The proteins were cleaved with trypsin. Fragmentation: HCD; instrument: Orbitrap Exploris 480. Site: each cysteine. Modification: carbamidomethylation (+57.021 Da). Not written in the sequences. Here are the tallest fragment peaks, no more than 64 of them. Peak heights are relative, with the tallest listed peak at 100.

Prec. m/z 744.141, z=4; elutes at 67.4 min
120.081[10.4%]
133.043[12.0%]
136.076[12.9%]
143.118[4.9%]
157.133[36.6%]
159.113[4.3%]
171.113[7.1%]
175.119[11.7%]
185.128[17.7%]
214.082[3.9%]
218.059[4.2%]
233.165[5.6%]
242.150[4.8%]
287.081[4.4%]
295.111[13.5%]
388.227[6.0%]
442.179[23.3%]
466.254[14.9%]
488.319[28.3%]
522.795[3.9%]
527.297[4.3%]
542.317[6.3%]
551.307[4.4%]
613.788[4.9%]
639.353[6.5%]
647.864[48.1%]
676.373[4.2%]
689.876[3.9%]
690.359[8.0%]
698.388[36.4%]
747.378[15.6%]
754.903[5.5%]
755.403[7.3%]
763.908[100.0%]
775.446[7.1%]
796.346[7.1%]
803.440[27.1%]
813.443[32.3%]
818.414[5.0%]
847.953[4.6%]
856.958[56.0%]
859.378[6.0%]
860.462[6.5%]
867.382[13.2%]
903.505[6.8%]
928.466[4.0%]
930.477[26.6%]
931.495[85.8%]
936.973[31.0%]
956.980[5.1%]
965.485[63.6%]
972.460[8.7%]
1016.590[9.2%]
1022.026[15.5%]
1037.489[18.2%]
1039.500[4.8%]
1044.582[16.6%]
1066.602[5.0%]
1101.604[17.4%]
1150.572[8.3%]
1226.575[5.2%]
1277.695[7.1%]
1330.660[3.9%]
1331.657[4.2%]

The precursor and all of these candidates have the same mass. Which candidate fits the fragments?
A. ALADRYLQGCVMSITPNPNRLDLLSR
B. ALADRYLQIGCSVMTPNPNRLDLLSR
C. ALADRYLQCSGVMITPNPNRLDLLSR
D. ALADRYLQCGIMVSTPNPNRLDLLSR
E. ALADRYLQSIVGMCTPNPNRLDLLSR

Candidate B, ALADRYLQIGCSVMTPNPNRLDLLSR. Matched b and y ions by option: 13 for A, 22 for B, 13 for C, 14 for D and 13 for E.

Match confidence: high, 99%
Peaks accounted for: y13++ 763.908, b8 931.495, y17++ 965.485, y15++ 856.958, y11++ 647.864, a2 157.133, y12++ 698.388, y14++ 813.443, y16++ 936.973, y4 488.319, b7 803.440, y24+++ 930.477, b2 185.128, b10 1101.604, b9 1044.582, y18++ 1022.026, b8++ 466.254, immonium Y 136.076, immonium C(cam) 133.043, y1 175.119, a9 1016.590, b6 690.359, y13-NH3++ 755.403, a7 775.446, y11-NH3 1277.695, internal IG 171.113, a8 903.505, y11-NH3++ 639.353, y9++ 542.317, y13-H2O++ 754.903, y17-NH3++ 956.980, y9-NH3 1066.602, internal IG-CO 143.118, internal LQ 242.150, y15-H2O++ 847.953, b10++ 551.307, b5 527.297, internal GC 218.059, b12-H2O isotope 1331.657, y16-NH3++ 928.466, b12-H2O 1330.660, y12-NH3++ 689.876, b9++ 522.795